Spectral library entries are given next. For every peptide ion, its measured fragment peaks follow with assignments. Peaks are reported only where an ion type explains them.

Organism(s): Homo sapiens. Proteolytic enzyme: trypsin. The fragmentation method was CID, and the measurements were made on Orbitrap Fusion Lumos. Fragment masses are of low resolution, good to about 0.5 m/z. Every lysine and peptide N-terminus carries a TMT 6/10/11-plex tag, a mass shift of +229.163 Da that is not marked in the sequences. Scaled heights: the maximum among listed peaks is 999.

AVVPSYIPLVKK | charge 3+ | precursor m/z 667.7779
301.24 51 b1
376.29 80 y1
400.40 116 b2
499.45 216 b3
500.41 28 b3 13C
522.08 470 y5^2
635.01 999 b10^2
661.95 80 precursor-H2O^3
683.54 33 b5
733.53 63 y2
751.97 256 y9^2
801.73 124 y10^2
813.63 124 b11^2
846.51 177 b6
847.61 67 b6 13C
945.63 26 y4
959.60 127 b7
960.57 33 b7 13C
1042.74 232 y5
1043.86 80 y5 13C
Assignment confidence: secure, 99%